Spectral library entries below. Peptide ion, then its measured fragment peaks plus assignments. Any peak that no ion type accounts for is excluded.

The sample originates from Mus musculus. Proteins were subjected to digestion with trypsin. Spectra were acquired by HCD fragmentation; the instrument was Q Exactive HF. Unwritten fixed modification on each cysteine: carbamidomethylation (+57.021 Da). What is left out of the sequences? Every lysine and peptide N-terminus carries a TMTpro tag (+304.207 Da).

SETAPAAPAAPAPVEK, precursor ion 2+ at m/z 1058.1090
141.1024 | 11% = int AP-CO; 169.0972 | 16% = int AP
169.1336 | 7% = int PV-CO; 197.1287 | 4% = int PV
240.1345 | 20% = int APA; 266.1500 | 4% = int PAP
305.2145 | 22% = tag ion; 311.1714 | 5% = int APAA
326.1713 | 5% = int PVE; 337.1868 | 8% = int PAAP
364.2513 | 4% = a1; 365.2185 | 4% = int PAPV
392.2466 | 26% = b1; 408.2238 | 10% = int PAAPA
451.3200 | 52% = y1; 479.2613 | 7% = int PAAPAA
493.2941 | 7% = a2; 494.2616 | 3% = int PAPVE
503.2789 | 5% = b2-H2O; 521.2894 | 44% = b2
562.3520 | 8% = y2-H2O; 580.3628 | 35% = y2
594.3422 | 14% = a3; 604.3251 | 17% = b3-H2O
622.3372 | 65% = b3; 665.3798 | 24% = a4
675.3633 | 19% = b4-H2O; 679.4314 | 5% = y3
693.3743 | 93% = b4; 758.4725 | 5% = y4-H2O
776.4841 | 100% = y4; 790.4218 | 8% = b5
833.4692 | 13% = a6; 847.5206 | 8% = y5
861.4639 | 42% = b6; 904.5062 | 7% = a7
932.5012 | 32% = b7; 944.5742 | 48% = y6
1015.6113 | 11% = y7; 1100.5907 | 6% = b9
1171.6273 | 6% = b10; 1183.7007 | 17% = y9
P(correct): 90%